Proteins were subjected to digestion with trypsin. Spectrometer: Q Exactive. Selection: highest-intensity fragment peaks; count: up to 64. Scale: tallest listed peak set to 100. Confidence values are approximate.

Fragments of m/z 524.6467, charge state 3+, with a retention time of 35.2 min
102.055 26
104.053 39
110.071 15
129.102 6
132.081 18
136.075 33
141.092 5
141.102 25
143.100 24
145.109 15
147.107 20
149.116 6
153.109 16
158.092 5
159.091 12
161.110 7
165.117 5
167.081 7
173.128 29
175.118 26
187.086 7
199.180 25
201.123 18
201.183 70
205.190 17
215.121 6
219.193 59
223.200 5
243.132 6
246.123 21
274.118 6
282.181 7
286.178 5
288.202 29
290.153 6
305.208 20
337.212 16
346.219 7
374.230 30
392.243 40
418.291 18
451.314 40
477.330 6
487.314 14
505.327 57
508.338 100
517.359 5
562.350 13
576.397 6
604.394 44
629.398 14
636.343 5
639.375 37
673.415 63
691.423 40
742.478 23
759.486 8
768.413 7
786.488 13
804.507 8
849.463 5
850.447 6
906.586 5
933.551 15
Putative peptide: (itraq8)-SLVSLEMGK(itraq8)
P(correct): 99%
Modifications: an iTRAQ 8-plex tag on the N-terminus and an iTRAQ 8-plex tag on K9
Elemental formula: C55[13C]14H122N16[15N]2O20S
Calculated mass: 1570.9214 Da
Precursor error: -2.0 ppm
Share of listed intensity explained: 49%
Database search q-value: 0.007
Measured neutral mass: 1570.918 Da
Cleavage: one end was not made by the enzyme
Stretches of unproven order: none
Marked peaks: E immonium (102.055) | M immonium (104.053) | int SL-28 (173.128) | int SL (201.123) | int LE (243.132) | cleaved tag (305.208) | b1 (392.243) | y1 (451.314) | a2 (477.330) | b2-18 (487.314) | b2 (505.327) | y2 (508.338) | a3 (576.397) | b3 (604.394) | y3 (639.375) | b4-18 (673.415) | b4 (691.423) | y4 (768.413) | b5-18 (786.488) | b5 (804.507) | b6 (933.551)